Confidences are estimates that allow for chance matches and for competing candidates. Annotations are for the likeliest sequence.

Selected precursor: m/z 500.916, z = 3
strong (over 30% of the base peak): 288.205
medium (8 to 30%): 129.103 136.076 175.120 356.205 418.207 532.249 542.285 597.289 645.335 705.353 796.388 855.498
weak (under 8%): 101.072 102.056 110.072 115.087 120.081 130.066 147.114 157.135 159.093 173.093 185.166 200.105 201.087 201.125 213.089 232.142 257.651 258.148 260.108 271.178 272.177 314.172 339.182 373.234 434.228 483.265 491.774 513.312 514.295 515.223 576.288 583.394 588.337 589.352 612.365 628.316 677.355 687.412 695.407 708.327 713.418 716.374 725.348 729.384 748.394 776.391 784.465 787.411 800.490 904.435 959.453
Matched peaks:
y1 +K	147.11
y4 +GTE	434.23
y5 +Y	597.29
y6 +Q	725.35
y7 +A	796.39
y8 +Y	959.45
b4	356.21
b5 +W	542.29
b6 +Y	705.35
b7 +A	776.39
b8 +Q	904.44
y1-H2O	129.10
y2-H2O	258.15
y2-NH3++	130.07
y6-NH3	708.33
b4-NH3	339.18
a5	514.30
a6	677.36
a7	748.39
internal GAA	200.11
Imm-Q	101.07
Imm-E	102.06
Imm-Y	136.08
Imm-W	159.09
Potential peptides:
1. RGAAWYAQYGTEK [confident]
Modified residues: none | Chemical formula: C68H97N19O20 | Theoretical neutral mass: 1499.7157 Da | Backbone bonds with an ion: 7 of 12 | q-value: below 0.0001 | Protein: NADH:ubiquinone reductase (H+-translocating) (DEACI_0615, A0A8S0WF70) | Protein positions: 392-404 | Order not shown by the fragments: R1-A4, G10-E12
Apparently also in the isolation window: VKVGEVTAALNGEGR [z=3] - y1 175.12, y2 232.14, y4 418.21, y5 532.25, y6 645.34, b7 713.42, y7 716.37, b8 784.47, y8 787.41, b9 855.50

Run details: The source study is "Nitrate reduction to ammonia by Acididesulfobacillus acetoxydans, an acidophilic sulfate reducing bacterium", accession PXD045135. Origin (species): Acididesulfobacillus acetoxydans. Conditions of this sample: strain: DSM 29876; material: cells; medium: anoxic basal medium with glycerol and yeast extract; time: mid-exponential phase; treatment: nitrate as electron acceptor (20 mM nitrate). Digestion was done with trypsin. Instrument: Orbitrap Exploris 480, HCD.